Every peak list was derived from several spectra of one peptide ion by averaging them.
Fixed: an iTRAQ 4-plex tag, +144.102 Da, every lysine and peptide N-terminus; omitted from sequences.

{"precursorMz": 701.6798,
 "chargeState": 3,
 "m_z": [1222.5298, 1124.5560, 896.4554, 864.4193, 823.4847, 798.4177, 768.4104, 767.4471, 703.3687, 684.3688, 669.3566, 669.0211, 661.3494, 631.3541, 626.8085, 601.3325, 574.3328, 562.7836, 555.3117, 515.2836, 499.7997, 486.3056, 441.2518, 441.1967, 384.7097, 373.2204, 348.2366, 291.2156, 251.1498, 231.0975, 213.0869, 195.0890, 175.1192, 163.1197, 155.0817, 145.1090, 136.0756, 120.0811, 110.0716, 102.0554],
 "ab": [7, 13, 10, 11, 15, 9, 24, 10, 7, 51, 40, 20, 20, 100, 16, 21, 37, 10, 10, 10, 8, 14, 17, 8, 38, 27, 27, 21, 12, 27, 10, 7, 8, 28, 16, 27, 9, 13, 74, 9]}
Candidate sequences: {"LDIDT(ph)PDIDIHGPEGK": "confident, 99%"}
Mods: phosphorylation on T5 | Elemental formula: C83[13C]6H144N21[15N]2O33P | Intensity explained: 78%
Explained peaks: 102.06: immonium E; 110.07: immonium H; 145.11: tag ion; 155.08: internal GP; 195.09: internal HG; 213.09: internal PD; 251.15: internal IH; 291.22: y1; 348.24: y2; 373.22: b2; 384.71: y6^2; 441.20: internal PDID; 441.25: y7^2; 486.31: b3; 555.31: y9^2; 574.33: y4; 601.33: b4; 631.35: y5; 661.35: y11^2; 669.02: precursor-H3PO4^3; 669.36: precursor-H3PO4^3 iso1; 684.37: b5-H3PO4; 768.41: y6; 896.46: b7-H3PO4; 1124.56: b9-H3PO4; 1222.53: b9

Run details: The sample is from Mus musculus. Fragmentation: HCD.